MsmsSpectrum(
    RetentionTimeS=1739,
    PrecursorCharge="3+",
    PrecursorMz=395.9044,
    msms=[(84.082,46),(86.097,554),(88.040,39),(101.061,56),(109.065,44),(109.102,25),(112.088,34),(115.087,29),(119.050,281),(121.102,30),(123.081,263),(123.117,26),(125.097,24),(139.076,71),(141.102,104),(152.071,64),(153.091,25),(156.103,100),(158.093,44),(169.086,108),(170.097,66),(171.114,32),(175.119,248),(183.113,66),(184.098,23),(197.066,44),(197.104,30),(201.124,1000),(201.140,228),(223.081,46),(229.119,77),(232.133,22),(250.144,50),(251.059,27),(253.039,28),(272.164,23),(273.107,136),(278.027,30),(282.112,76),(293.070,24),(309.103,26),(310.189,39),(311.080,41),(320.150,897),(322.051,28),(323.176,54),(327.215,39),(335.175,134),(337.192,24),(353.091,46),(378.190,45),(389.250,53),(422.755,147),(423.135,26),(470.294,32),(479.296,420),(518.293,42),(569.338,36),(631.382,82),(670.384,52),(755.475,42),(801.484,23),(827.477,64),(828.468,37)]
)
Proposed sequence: DILGRLETLR
Est. probability: 99%
Other contenders: none in contention
Chemical formula: C51H92N16O16
Calculated monoisotopic mass: 1184.6877 Da
Bonds covered: 6 of 9
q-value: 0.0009
Protein match: Stress-induced protein (NITMOv2_2080, A0A0K2GD28)
Protein positions: 155-164
Species: Nitrospira moscoviensis
Precursor neutral mass: 1184.691 Da
Order not shown by the fragments: D1-I2, G4-R5, T8-L9
Matched peaks:
175.119  y1
389.250  y3
518.293  y4
631.382  y5
422.755  y7²⁺
479.296  y8²⁺
229.119  b2
158.093  y1-NH3
827.477  y7-NH3
470.294  y8-H2O²⁺
88.040  a1
201.124  a2
171.114  internal LG
327.215  internal LGR
86.097  immonium L/I
112.088  immonium R-NH3

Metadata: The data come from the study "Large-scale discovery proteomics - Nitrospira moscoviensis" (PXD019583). The analysed material came from Nitrospira moscoviensis. The sample: strain: M-1; genome: NZ_CP011801.1; material: cells; medium: NOB mineral salts medium with nitrite; setting: membrane bioreactor, steady state; extract: membrane protein fraction (DDM solubilised). Peptides were produced with trypsin as the protease. Mass spectrometer used: Q Exactive.